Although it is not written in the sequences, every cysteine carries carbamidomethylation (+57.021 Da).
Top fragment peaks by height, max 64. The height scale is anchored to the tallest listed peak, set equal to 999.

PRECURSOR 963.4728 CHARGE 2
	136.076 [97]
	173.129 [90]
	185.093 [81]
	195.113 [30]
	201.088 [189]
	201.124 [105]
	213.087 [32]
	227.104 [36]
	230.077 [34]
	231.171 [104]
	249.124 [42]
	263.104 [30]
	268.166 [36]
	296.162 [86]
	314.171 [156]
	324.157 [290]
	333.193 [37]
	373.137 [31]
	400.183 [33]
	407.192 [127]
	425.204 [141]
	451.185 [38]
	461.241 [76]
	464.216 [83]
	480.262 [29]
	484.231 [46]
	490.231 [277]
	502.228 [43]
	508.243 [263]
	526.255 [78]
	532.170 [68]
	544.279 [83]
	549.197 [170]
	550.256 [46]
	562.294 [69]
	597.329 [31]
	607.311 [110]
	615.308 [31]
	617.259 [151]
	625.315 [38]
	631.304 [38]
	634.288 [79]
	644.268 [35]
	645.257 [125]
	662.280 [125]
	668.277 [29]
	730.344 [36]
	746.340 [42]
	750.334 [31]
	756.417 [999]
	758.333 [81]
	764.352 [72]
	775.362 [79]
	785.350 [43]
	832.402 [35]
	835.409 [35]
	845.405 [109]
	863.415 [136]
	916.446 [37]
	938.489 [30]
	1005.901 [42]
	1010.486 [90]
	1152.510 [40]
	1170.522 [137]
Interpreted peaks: 756.417 -> y7, 324.157 -> internal PPE, 201.088 -> b2, 314.171 -> b3, 425.204 -> internal PPET, 1170.522 -> b10, 863.415 -> b8, 845.405 -> b8-H2O, 201.124 -> internal TV, 231.171 -> y2, 173.129 -> internal TV-CO, 1010.486 -> b9, 296.162 -> b3-H2O, 544.279 -> b5-H2O, 526.255 -> internal PPETT, 461.241 -> b4, 764.352 -> b7, 562.294 -> b5, 746.340 -> b7-H2O, 249.124 -> internal FT, 1152.510 -> b10-H2O, 451.185 -> internal FTSD, 631.304 -> b6-H2O, 916.446 -> y8, 227.104 -> internal PE, 195.113 -> internal PP
Possible peptides:
* EAIFTSDVFCPPETTVL, very high, 99%
PTMs: only the fixed ones
Precursor error: +9.5 ppm
Matched intensity: 55%
Protein: FERM domain-containing protein (NEMVEDRAFT_v1g247943, A7SXF9)
Location: 112-128
Species: Nematostella vectensis
Observed mass: 1924.931 Da

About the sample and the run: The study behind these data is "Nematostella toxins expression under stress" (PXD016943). Sample source (organism): Nematostella vectensis. Conditions of this sample: material: whole polyps (3 females pooled); strain: North Carolina population; treatment: control (20 °C, normal conditions). Proteins were cut into peptides with trypsin. Fragmentation: HCD; instrument: Q Exactive.